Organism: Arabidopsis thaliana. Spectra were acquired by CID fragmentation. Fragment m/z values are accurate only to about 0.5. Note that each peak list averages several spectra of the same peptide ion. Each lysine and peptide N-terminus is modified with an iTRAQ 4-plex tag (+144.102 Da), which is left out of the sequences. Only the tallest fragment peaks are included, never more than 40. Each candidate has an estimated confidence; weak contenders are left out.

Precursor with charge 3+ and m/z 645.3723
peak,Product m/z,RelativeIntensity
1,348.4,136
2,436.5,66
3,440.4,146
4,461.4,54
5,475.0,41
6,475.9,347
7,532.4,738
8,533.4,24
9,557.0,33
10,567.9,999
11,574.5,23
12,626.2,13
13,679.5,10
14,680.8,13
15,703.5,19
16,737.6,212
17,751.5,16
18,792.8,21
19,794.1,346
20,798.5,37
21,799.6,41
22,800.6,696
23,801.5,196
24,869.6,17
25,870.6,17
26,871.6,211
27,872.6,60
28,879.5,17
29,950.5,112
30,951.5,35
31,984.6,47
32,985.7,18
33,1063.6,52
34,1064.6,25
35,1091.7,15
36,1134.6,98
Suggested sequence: FAM[Oxidation]LGAAGAIAPEILGK
Match confidence: almost certain, 99%
Other candidates: n/a
Modified residues: oxidation on M3; Matched intensity: 95%; Protein: Photosystem I chlorophyll a/b-binding protein 3-1, chloroplastic (LHCA3, Q9SY97); Protein positions: 106-122; Species: Arabidopsis thaliana
What each peak is:
ion	m/z
y2	348.4
y3	461.4
y4	574.5
y5	703.5
y6	800.6
y7	871.6
y7^2	436.5
y8	984.6
y10^2	557.0
b8	879.5
b8^2	440.4
b9	950.5
b9^2	475.9
b10	1063.6
b10^2	532.4
b11	1134.6
b11^2	567.9
b14^2	737.6
b15^2	794.1
y6 isotope	801.5
y7 isotope	872.6
b9 isotope	951.5
y8 isotope	985.7
b10 isotope	1064.6